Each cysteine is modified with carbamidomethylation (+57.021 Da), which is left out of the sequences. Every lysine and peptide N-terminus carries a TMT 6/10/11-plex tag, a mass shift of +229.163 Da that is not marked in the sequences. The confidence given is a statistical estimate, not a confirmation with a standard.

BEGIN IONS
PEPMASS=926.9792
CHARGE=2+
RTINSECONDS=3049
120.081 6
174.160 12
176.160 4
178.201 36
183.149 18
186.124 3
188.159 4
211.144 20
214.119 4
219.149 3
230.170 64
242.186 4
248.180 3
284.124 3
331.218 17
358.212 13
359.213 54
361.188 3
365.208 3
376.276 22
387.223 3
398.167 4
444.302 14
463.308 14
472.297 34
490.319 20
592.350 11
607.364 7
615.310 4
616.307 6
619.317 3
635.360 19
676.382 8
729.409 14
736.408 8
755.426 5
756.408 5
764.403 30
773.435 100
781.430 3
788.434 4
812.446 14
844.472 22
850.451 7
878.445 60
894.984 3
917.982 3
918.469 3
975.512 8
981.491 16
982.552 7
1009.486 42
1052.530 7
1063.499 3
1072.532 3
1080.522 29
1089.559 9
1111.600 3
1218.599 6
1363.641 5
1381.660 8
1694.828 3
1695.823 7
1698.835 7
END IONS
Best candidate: EIYENMAPGENK
Probability correct: 99%
Modifications: only the fixed ones; Chemical formula: C75[13C]8H131N17[15N]2O26S; Precursor error: -0.2 ppm; From protein: 26S proteasome non-ATPase regulatory subunit 2 (Psmd2, Q8VDM4); Neutral mass: 1851.944 Da
Interpreted peaks:
- y(1), 376.276
- y(2), 490.319
- y(4), 676.382
- y(5), 773.435
- y(6), 844.472
- y(7), 975.512
- y(8), 1089.559
- y(9), 1218.599
- y(10), 1381.660
- b(1), 359.213
- b(2), 472.297
- b(3), 635.360
- b(4), 764.403
- b(5), 878.445
- b(6), 1009.486
- b(7), 1080.522
- b(10), 1363.641
- y(5)-H2O, 755.426
- y(5)-NH3, 756.408
- y(8)-NH3, 1072.532
- b(7)-NH3, 1063.499
- a(1), 331.218
- a(2), 444.302
- a(3), 607.364
- a(4), 736.408
- a(5), 850.451
- a(6), 981.491
- a(7), 1052.530
- precursor-H2O^2+, 917.982
- precursor-NH3^2+, 918.469
- int. PGE, 284.124
- int. PGEN, 398.167
- intact tag, 230.170

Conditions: Origin (species): Mus musculus. Sample details: run type: fraction series; material: liver; genotype: Hlcs floxed; time: 24 h fasted; tmt mix: eGFP-injected control and iCre-injected Hlcs liver knockout; fraction: 16. Proteins were subjected to digestion with trypsin. Mass spectrometer: Orbitrap Fusion Lumos. Fragmentation method: HCD.